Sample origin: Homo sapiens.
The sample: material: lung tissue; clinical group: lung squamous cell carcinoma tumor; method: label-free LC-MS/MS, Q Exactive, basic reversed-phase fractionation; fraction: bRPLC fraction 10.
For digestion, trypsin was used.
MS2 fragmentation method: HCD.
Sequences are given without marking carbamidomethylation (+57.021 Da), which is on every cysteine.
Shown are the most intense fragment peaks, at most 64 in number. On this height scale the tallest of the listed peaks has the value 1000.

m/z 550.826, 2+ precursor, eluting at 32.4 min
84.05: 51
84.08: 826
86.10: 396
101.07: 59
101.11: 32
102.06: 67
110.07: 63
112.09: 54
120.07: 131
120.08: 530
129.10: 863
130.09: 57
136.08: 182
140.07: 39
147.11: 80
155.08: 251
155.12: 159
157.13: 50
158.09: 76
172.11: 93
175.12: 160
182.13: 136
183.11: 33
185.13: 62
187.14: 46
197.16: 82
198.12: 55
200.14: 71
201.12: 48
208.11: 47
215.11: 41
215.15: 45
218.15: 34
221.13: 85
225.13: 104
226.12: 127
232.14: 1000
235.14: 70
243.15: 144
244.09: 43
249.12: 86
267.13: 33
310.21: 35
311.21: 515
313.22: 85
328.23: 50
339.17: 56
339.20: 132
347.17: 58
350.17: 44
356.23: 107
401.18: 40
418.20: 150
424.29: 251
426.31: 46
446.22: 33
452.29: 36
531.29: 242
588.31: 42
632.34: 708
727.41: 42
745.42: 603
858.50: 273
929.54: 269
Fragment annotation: 175.12 is y1, 232.14 is y2, 347.17 is y3, 418.20 is y4, 531.29 is y5, 632.34 is y6, 745.42 is y7, 858.50 is y8, 929.54 is y9, 172.11 is b1, 243.15 is b2, 356.23 is b3, 158.09 is y1-NH3, 215.11 is y2-NH3, 401.18 is y4-NH3, 727.41 is y7-H2O, 225.13 is b2-H2O, 226.12 is b2-NH3, 339.20 is b3-NH3, 452.29 is b4-NH3, 215.15 is a2, 157.13 is int. AL-CO, 185.13 is int. AL, 244.09 is int. ADG, 84.08 is K-NH3 immonium, 86.10 is L/I immonium, 101.11 is K immonium, 112.09 is R-NH3 immonium
Candidate sequences:
* [Carbamyl]-KALLTLADGR (confident)
Modified residues: carbamylation on the N-terminus | Molecular formula: C47H85N15O15 | Monoisotopic mass: 1099.6350 Da | From protein: Annexin A3 (ANXA3, P12429) | Residues whose order the peaks leave open: none